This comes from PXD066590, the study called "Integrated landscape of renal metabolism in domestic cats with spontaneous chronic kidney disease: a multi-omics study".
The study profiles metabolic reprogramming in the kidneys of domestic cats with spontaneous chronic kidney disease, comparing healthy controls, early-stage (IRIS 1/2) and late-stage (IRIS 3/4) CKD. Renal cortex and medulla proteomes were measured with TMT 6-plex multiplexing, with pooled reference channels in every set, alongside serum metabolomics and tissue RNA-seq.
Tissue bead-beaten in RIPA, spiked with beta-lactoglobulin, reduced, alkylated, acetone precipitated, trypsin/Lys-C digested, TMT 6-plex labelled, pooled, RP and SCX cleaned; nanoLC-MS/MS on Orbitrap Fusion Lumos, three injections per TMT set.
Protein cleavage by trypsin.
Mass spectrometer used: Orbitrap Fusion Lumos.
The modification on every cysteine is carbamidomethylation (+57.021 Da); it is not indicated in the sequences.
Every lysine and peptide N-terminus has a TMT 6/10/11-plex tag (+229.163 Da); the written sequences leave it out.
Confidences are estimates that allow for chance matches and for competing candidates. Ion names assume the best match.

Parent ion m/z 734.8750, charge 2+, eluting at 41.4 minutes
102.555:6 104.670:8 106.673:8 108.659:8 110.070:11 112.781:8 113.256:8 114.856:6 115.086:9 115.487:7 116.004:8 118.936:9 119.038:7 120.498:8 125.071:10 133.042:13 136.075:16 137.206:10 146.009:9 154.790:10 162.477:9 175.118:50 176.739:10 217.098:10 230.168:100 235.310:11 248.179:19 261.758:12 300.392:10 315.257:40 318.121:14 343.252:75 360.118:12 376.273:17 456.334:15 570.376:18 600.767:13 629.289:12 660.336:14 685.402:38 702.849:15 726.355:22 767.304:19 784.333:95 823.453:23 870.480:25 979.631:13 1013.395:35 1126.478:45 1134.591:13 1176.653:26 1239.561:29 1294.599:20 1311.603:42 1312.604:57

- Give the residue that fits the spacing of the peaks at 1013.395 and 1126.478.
  Delta = 113.083; match: leucine or isoleucine (L/I) (residue mass 113.084).

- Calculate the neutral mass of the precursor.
  The calculation (m/z − 1.00728) × 2 returns 1467.735 Da.

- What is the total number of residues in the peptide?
  The peptide is 10 residues long.

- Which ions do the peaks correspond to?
  - y1 +R, 175.118
- y6, 784.333
- y8 +ND, 1013.395
- y9 +I, 1126.478
- b1 +I, 343.252
- b2 +I, 456.334
- b3 +N, 570.376
- b4 +D, 685.402
- b6 +NA, 870.480
- b8 +TY, 1134.591
- y2-NH3, 318.121
- y6-NH3, 767.304
- a1, 315.257
- parent-NH3^2, 726.355
- imm(C(cam)), 133.042
- imm(Y), 136.075
- intact tag, 230.168

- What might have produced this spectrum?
  IINDNATYCR
Chance of being right: 99%
Other possibilities: none

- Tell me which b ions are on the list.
  b1, b2, b3, b4, b6 and b8.